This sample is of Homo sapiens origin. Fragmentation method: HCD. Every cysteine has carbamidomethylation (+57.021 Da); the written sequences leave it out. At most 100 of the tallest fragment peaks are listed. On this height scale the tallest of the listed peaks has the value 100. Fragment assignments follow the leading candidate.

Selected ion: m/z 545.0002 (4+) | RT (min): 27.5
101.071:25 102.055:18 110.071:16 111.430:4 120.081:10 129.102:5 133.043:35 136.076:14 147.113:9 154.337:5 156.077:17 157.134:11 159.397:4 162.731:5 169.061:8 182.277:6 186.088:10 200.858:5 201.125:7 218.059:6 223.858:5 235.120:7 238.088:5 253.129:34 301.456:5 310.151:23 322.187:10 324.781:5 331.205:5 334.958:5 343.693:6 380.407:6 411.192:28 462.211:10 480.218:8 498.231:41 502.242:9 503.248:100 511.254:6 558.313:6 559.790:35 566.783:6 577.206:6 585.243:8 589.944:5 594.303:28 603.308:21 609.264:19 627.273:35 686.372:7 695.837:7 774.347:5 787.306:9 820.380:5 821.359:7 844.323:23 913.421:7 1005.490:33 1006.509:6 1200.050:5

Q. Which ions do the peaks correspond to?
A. 101.071 Q immonium, 102.055 E immonium, 110.071 H immonium, 120.081 F immonium, 133.043 C(cam) immonium, 156.077 y1, 157.134 a2, 186.088 internal QG, 201.125 internal LS, 218.059 internal GC, 235.120 y2-H2O, 253.129 y2, 310.151 y3, 322.187 b3, 343.693 b6²⁺, 480.218 y5-H2O, 498.231 y5, 503.248 b9²⁺, 558.313 b5, 559.790 b10²⁺, 594.303 b11-H2O²⁺, 603.308 b11²⁺, 609.264 y6-H2O, 627.273 y6, 686.372 b6, 787.306 y7, 844.323 y8, 1005.490 b9

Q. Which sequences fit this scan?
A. AIHVHQFGDLSQGCESTGPH
Estimated confidence: 0.99

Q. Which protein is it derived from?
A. Extracellular superoxide dismutase [Cu-Zn] (SOD3, P08294), residues 112 to 131.

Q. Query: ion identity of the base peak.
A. The peak at m/z 503.248 belongs to b9²⁺, i.e. the first 9 residues (AIHVHQFGD), charge 2+.